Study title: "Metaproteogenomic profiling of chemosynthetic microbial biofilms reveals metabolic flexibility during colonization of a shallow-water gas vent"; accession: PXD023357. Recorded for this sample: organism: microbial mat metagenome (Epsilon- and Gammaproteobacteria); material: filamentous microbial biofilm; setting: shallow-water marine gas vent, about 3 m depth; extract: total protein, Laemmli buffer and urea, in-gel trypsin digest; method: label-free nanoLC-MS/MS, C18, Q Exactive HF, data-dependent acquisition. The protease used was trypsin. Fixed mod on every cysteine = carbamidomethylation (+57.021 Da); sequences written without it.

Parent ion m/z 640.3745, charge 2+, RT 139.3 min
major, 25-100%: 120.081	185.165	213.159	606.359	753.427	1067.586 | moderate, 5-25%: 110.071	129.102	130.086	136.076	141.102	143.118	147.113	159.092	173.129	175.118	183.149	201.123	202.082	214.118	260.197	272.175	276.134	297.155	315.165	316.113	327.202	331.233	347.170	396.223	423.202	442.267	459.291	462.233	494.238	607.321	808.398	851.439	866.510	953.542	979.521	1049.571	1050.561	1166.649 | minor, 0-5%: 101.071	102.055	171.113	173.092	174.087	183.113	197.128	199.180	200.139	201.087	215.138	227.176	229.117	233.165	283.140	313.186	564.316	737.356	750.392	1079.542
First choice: LVNSLFFQAIK
Reliability: 0.99
Not ruled out: n/a
Mods: none; Formula: C62H98N14O15; Theoretical neutral mass: 1278.7336 Da; Error: +0.7 ppm; Measured neutral mass: 1278.734 Da; Stretches of unproven order: none
Marked peaks: 101.071 [immonium Q] | 120.081 [immonium F] | 129.102 [y1-H2O] | 130.086 [y1-NH3] | 147.113 [y1] | 173.129 [internal SL-CO] | 174.087 [internal NS-CO] | 183.113 [internal SL-H2O] | 185.165 [a2] | 201.123 [internal SL] | 202.082 [internal NS] | 213.159 [b2] | 214.118 [internal VN] | 260.197 [y2] | 276.134 [internal FQ] | 297.155 [internal NSL-H2O] | 313.186 [internal QAI] | 315.165 [internal NSL] | 327.202 [b3] | 331.233 [y3] | 347.170 [internal FQA] | 396.223 [b4-H2O] | 423.202 [internal FFQ] | 442.267 [y4-NH3] | 459.291 [y4] | 462.233 [internal NSLF] | 494.238 [internal FFQA] | 606.359 [y5] | 753.427 [y6] | 866.510 [y7] | 953.542 [y8] | 1049.571 [y9-H2O] | 1050.561 [y9-NH3] | 1067.586 [y9] | 1166.649 [y10]